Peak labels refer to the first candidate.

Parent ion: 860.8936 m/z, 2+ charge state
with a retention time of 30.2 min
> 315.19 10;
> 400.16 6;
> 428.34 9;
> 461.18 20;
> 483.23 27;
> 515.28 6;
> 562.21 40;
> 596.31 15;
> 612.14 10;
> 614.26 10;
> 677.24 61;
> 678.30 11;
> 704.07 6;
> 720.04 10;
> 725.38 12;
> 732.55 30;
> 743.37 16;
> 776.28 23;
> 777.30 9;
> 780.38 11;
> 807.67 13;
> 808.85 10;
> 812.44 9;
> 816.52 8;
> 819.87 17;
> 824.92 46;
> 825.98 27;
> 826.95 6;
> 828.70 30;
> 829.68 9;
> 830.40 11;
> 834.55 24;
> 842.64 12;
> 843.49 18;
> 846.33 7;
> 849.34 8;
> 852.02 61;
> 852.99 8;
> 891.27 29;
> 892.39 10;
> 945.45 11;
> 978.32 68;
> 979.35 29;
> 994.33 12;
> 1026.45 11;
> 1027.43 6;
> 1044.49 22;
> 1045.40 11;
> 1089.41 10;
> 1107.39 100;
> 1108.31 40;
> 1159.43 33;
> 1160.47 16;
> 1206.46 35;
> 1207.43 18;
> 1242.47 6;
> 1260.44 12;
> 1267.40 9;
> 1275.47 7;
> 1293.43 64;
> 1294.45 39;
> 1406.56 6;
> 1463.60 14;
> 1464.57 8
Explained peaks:
mz,ion
315.19,b3
400.16,a4
461.18,y4
515.28,b5
562.21,y5
596.31,b6-H2O
614.26,b6
677.24,y6
678.30,y6 iso1
704.07,y13 2+
725.38,b7-H2O
732.55,y14 2+
743.37,b7
776.28,y7
777.30,y7 iso1
830.40,b8
852.02,precursor-H2O 2+
891.27,y8
892.39,y8 iso1
945.45,b9
978.32,y9
979.35,y9 iso1
1026.45,b10-H2O
1044.49,b10
1045.40,b10 iso1
1089.41,y10-H2O
1107.39,y10
1108.31,y10 iso1
1159.43,b11
1160.47,b11 iso1
1206.46,y11
1207.43,y11 iso1
1242.47,b12-H2O
1260.44,b12
1275.47,y12-H2O
1293.43,y12
1294.45,y12 iso1
1406.56,y13
1463.60,y14
1464.57,y14 iso1
Peptide call: AWGLSVESDVDTGNDR [likely]; else AWGISVESDVDTGNDR [long shot]
The I/L forms fit the peaks equally well.
Observed mass: 1719.773 Da

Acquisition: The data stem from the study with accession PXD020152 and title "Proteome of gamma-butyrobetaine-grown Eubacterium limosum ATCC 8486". Species: Eubacterium limosum. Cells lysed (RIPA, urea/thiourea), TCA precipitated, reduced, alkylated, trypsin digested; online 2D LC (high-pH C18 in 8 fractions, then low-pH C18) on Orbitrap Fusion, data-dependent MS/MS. Conditions of this sample: strain: ATCC 8486; genome: CP019962.1; material: cells; treatment: gamma-butyrobetaine as growth substrate; dose: 50 mM; medium: defined anaerobic low salt medium. Cleaved with trypsin. Instrument: Orbitrap Fusion. Low-resolution MS/MS; allow 0.5 m/z on fragment masses.